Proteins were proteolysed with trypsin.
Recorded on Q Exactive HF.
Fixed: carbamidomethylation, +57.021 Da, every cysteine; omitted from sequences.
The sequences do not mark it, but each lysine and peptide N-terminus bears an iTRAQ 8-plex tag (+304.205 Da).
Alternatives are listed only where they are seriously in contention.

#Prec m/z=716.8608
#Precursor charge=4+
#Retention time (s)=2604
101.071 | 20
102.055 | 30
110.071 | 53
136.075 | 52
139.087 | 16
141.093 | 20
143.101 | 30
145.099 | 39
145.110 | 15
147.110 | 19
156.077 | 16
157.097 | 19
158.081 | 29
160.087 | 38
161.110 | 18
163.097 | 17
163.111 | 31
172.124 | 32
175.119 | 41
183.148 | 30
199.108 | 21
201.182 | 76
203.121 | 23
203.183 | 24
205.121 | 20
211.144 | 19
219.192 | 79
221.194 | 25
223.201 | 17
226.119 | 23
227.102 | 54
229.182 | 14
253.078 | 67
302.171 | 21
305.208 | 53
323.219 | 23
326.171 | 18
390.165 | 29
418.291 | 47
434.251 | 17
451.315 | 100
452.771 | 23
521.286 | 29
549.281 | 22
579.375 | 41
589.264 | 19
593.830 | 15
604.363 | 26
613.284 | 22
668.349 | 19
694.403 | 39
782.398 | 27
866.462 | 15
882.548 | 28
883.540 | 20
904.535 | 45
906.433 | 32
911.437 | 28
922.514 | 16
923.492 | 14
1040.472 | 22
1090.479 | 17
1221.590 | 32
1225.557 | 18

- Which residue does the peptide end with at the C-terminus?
  It is lysine (K).

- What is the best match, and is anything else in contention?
  TDFNEEQGFPEYAQPLDGAK (99%)

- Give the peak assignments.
  101.071  Q immonium
102.055  E immonium
136.075  Y immonium
326.171  int PLD
390.165  int PEY
451.315  y1
452.771  y6 2+
521.286  b2
579.375  y3
668.349  b3
694.403  y4
782.398  b4
904.535  y6
911.437  b5
1040.472  b6
1225.557  b8

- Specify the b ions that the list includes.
  b2, b3, b4, b5, b6 and b8.

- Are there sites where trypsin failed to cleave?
  None.